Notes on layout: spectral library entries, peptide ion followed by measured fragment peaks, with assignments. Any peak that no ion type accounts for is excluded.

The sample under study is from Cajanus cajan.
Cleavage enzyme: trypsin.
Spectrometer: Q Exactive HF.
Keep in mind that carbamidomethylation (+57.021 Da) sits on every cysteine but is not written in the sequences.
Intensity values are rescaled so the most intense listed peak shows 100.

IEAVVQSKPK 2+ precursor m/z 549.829
```
130.087: 4 [y1-NH3];
143.118: 15 [internal AV-CO];
171.113: 8 [internal AV];
198.123: 4 [internal SK-H2O];
201.087: 5 [internal EA];
215.139: 83 [a2];
216.098: 7 [internal QS];
216.134: 38 [internal SK];
226.156: 7 [y2-H2O];
228.134: 20 [internal VQ];
243.134: 100 [b2];
244.165: 30 [y2];
270.181: 7 [internal AVV];
300.155: 8 [internal EAV];
314.171: 67 [b3];
315.169: 6 [internal VQS];
326.183: 8 [internal QSK-H2O];
327.202: 8 [internal VVQ];
344.193: 18 [internal QSK];
372.260: 4 [y3];
385.245: 5 [a4];
413.240: 9 [b4];
414.236: 5 [internal VVQS];
459.293: 22 [y4];
484.283: 6 [y9-H2O^2];
569.338: 7 [y5-H2O];
570.326: 9 [y5-NH3];
587.352: 35 [y5];
686.420: 76 [y6];
785.489: 25 [y7];
856.524: 95 [y8];
985.567: 28 [y9]
```
Conf.: 99%

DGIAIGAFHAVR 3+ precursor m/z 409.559
```
143.118: 7 [internal GI-CO];
145.061: 5 [a2];
157.133: 44 [internal IA-CO];
158.092: 3 [y1-NH3];
171.113: 7 [internal GI];
173.056: 6 [b2];
175.119: 20 [y1];
181.108: 1 [internal HA-CO];
185.129: 11 [internal IA];
209.103: 5 [internal HA];
241.645: 22 [y4^2];
257.139: 3 [internal FH-CO];
258.145: 5 [a3];
268.129: 1 [b3-H2O];
274.188: 6 [y2];
285.135: 7 [internal FH];
286.139: 9 [b3];
315.179: 13 [y5^2];
328.197: 2 [y3-NH3];
345.224: 33 [y3];
350.697: 6 [y6^2];
356.172: 6 [internal AFH];
379.209: 28 [y7^2];
413.193: 5 [internal GAFH];
435.750: 5 [y8^2];
465.257: 4 [y4-NH3];
471.271: 2 [y9^2];
482.283: 35 [y4];
612.326: 2 [y5-NH3];
629.351: 25 [y5];
700.389: 10 [y6];
740.384: 7 [y7-NH3];
757.410: 100 [y7];
870.493: 5 [y8]
```
Conf.: 99%

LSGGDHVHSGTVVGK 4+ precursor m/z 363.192
```
130.086: 41 [y1-NH3];
147.113: 34 [y1];
173.128: 25 [a2];
186.124: 28 [y2-H2O];
187.108: 14 [y2-NH3];
201.123: 11 [b2];
202.082: 5 [internal SGG];
204.134: 100 [y2];
228.098: 9 [internal SGT-H2O];
240.134: 9 [b3-H2O];
246.109: 7 [internal SGT];
303.202: 51 [y3];
310.115: 21 [internal GDH];
345.177: 7 [internal SGTV];
352.162: 5 [internal DHV];
367.135: 16 [internal GGDH];
381.188: 5 [internal VHSG];
402.270: 13 [y4];
409.181: 9 [internal GDHV];
465.214: 10 [b10-H2O^2];
474.222: 6 [b10^2];
503.320: 5 [y5];
510.783: 4 [y10^2];
560.340: 13 [y6];
596.807: 6 [y12^2];
625.317: 10 [y13^2];
629.362: 5 [y7-H2O];
647.373: 22 [y7];
766.419: 11 [y8-H2O];
784.430: 26 [y8];
883.500: 7 [y9];
929.422: 8 [b10-H2O];
947.433: 11 [b10]
```
Conf.: 99%

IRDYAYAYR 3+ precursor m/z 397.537
```
136.076: 100 [immonium Y];
157.108: 2 [y1-H2O];
158.092: 12 [y1-NH3];
175.119: 38 [y1];
207.113: 17 [internal YA-CO];
235.108: 9 [internal YA];
253.166: 11 [b2-NH3];
270.193: 6 [b2];
272.135: 1 [internal RD];
286.645: 1 [y4^2];
321.156: 14 [y2-NH3];
338.182: 23 [y2];
368.193: 5 [b3-NH3];
385.219: 39 [b3];
392.192: 4 [y3-NH3];
409.219: 55 [y3];
506.238: 4 [internal RDYA];
520.287: 21 [a4];
531.254: 3 [b4-NH3];
539.260: 1 [y8^2];
548.282: 30 [b4];
555.256: 3 [y4-NH3];
572.283: 41 [y4];
591.325: 39 [a5];
619.320: 38 [b5];
643.321: 3 [y5];
754.389: 7 [a6];
782.381: 4 [b6]
```
Conf.: 99%

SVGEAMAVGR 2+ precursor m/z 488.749
```
157.097: 1 [internal VG];
158.092: 3 [y1-NH3];
159.077: 3 [internal GE-CO];
159.113: 82 [a2];
175.090: 2 [internal AM-CO];
175.119: 8 [y1];
187.071: 7 [internal GE];
187.108: 13 [b2];
203.085: 3 [internal AM];
215.114: 3 [y2-NH3];
226.119: 3 [b3-H2O];
232.141: 6 [y2];
244.129: 6 [b3];
258.109: 9 [internal GEA];
267.149: 5 [y5^2];
274.122: 3 [internal AMA];
314.182: 3 [y3-NH3];
331.209: 5 [y3];
385.219: 2 [y4-NH3];
402.246: 14 [y4];
533.287: 17 [y5];
604.324: 40 [y6];
733.366: 7 [y7];
772.376: 3 [y8-H2O];
790.388: 100 [y8]
```
Conf.: 99%